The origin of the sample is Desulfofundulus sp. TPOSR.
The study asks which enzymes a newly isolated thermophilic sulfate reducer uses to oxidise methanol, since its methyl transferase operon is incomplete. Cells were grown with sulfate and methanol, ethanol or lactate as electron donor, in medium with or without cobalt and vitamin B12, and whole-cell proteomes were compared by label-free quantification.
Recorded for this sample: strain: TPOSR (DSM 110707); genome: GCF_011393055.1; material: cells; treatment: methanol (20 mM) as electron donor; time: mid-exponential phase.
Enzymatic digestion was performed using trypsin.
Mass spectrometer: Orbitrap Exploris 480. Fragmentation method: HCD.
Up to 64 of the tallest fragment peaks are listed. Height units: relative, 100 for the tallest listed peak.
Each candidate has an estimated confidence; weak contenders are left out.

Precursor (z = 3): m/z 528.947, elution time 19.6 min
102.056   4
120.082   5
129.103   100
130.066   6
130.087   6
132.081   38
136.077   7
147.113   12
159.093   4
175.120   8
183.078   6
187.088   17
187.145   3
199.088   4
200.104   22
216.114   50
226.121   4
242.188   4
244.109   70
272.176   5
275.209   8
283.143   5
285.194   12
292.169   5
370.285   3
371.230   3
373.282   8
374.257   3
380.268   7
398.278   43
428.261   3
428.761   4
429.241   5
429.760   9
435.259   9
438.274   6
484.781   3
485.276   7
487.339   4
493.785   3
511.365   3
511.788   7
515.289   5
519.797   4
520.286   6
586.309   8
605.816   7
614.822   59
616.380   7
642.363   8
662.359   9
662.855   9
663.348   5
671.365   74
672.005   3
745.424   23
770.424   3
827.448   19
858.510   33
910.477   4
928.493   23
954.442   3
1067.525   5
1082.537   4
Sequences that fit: {"GWLGDKTGQGFYKK": 0.99}
Formula: C74H109N19O20
Calculated mass: 1583.8096 Da
Intensity explained: 59%
Explained peaks:
y1 +K: 147.113
y2 +K: 275.209
y3 +Y: 438.274
y5 +GF: 642.363
y6 +Q: 770.424
y7 +G: 827.448
y8 +T: 928.493
y10^2 +DK: 586.309
y11^2 +G: 614.822
y12^2 +L: 671.365
b2 +GW: 244.109
y1-H2O: 129.103
y1-NH3: 130.087
y8-H2O: 910.477
y9-H2O^2: 519.797
y9-NH3^2: 520.286
y11-H2O^2: 605.816
y12-H2O^2: 662.359
y12-NH3^2: 662.855
a2: 216.114
YK internal: 292.169
imm. F: 120.082
imm. Y: 136.077
imm. W: 159.093